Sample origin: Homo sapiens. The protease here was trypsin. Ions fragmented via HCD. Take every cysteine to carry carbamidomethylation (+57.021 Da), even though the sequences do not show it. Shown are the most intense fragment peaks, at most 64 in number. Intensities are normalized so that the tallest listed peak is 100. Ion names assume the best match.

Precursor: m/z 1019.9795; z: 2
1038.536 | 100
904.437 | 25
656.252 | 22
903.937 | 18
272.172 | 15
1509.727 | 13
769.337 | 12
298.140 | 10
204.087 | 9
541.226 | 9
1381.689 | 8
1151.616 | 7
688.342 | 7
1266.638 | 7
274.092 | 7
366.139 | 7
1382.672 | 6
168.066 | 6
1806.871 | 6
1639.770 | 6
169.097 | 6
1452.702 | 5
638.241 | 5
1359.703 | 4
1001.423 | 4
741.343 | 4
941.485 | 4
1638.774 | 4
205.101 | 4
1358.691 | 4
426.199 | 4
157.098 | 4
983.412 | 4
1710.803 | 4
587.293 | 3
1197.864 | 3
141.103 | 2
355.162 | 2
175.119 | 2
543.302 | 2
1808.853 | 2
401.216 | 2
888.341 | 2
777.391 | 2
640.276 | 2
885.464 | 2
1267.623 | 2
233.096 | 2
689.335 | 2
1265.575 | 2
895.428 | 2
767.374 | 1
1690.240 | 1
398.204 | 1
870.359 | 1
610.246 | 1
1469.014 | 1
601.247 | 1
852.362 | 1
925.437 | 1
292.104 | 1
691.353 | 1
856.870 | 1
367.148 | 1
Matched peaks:
175.119,y1
272.172,y2
401.216,y3
587.293,y4
688.342,y5
941.485,y8
1038.536,y9
1151.616,y10
1266.638,y11
1381.689,y12
1452.702,y13
1509.727,y14
1806.871,y17
903.937,y17^2
233.096,b2
888.341,b9
1001.423,b10
895.428,y17-NH3^2
640.276,b7-H2O
983.412,b10-H2O
205.101,a2
141.103,internal PA-CO
169.097,internal PA
298.140,internal PAE
355.162,internal PAEG
426.199,internal PAEGA
541.226,internal PAEGAD
904.437,y17^2+i
Possible peptides:
1. TMPAEGADDIPGPVTWEPR (99%)
Modified residues: none
Chemical formula: C89H135N23O30S
Precursor error: -1.1 ppm
Bond coverage: 13 of 18
Species: Homo sapiens
Stretches of unproven order: T1-M2, P3-E5, G12-V14